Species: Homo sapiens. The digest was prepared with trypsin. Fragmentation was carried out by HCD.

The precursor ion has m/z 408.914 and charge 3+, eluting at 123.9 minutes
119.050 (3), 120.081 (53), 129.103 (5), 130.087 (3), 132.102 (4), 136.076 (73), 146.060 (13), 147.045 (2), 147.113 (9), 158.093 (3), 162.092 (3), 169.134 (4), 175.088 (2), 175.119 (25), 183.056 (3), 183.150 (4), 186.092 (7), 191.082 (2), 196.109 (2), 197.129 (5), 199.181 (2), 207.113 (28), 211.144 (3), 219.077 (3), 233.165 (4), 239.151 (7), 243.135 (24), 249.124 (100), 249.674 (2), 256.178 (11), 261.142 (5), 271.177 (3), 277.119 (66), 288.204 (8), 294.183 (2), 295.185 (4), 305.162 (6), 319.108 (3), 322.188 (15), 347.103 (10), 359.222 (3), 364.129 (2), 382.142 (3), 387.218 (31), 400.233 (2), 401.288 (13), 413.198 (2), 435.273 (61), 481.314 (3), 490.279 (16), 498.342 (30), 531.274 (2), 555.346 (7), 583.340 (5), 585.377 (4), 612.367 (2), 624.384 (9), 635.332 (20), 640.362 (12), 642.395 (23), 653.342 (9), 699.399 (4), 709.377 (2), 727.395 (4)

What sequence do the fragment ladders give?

The 3+ precursor at m/z 408.914 corresponds to a neutral mass of 1223.720 Da.

Starting from water plus a proton (19.018), the y series reads from the C-terminus:
y1 175.119: +156.101 = R
y2 288.204: +113.085 = L/I
y3 401.288: +113.084 = L/I
y4 498.342: +97.054 = P
y5 585.377: +87.035 = S
y6 642.395: +57.018 = G
Difference between MH+ and the last y ion: 582.33 = a gap (residues unknown)

b series, read from the N-terminus, starting from a proton (1.007):
b2 256.178: +255.171 = a gap (could be R + V, in either order)
b3 387.218: +131.040 = M
b5 583.340: +196.122 = a gap (could be P + V, in either order)
b6 640.362: +57.022 = G
b7 727.395: +87.033 = S

Partial sequence: [255.171]M[196.122]GSPLLR. Read L as L or I.

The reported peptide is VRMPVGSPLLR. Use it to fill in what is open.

VR accounts for the 255.171 gap (calc. 255.170).
PV accounts for the 196.122 gap (calc. 196.121).
Whole peptide: calculated 1223.717 Da, measured 1223.720.

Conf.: confident
Fragment matches: {"387.218": "b3", "498.342": "y4", "175.119": "y1", "642.395": "y6", "401.288": "y3", "640.362": "b6", "256.178": "b2", "624.384": "y6-H2O", "288.204": "y2", "239.151": "b2-NH3", "555.346": "a5", "583.340": "b5", "585.377": "y5", "699.399": "a7", "727.395": "b7", "481.314": "y4-NH3", "158.093": "y1-NH3", "359.222": "a3", "271.177": "y2-NH3", "612.367": "a6", "709.377": "b7-H2O", "249.674": "y4^2+"}